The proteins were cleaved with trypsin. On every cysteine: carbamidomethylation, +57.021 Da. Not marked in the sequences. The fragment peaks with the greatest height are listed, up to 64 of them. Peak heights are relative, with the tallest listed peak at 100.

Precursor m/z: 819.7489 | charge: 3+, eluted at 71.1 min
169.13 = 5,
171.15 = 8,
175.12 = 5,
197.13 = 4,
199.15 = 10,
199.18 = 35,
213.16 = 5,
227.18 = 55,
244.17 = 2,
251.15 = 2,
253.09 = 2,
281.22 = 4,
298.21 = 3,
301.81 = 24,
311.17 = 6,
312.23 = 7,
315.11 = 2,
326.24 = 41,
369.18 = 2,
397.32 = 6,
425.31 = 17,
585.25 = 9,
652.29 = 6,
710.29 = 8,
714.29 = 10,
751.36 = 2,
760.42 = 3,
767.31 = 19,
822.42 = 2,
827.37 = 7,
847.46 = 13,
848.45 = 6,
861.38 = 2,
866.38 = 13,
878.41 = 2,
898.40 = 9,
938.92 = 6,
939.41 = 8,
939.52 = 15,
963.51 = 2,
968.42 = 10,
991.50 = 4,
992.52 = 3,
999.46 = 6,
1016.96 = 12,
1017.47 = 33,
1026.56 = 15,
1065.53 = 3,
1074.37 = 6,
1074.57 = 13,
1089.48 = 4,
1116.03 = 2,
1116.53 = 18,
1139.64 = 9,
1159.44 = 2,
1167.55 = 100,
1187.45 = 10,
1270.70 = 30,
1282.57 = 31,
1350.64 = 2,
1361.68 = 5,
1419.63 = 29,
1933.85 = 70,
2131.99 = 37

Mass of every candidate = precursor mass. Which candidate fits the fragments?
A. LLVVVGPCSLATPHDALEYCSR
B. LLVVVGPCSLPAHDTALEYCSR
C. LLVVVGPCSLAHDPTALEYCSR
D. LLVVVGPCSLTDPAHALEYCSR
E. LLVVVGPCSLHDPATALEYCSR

E, which is LLVVVGPCSLHDPATALEYCSR.

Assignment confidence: confident
Peak assignments:
VV-CO internal 171.15
y1 175.12
VV internal 199.15
a2 199.18
LV internal 213.16
b2 227.18
LH internal 251.15
HD internal 253.09
VVV internal 298.21
LVV internal 312.23
GPC internal 315.11
b3 326.24
a4 397.32
b4 425.31
y4 585.25
PCSLHD internal 710.29
y5 714.29
y6 827.37
y7 898.40
y16^2 938.92
y8 999.46
y18^2 1016.96
y20^2 1116.03
y10 1167.55
y11 1282.57
y12 1419.63
y17 1933.85
y19 2131.99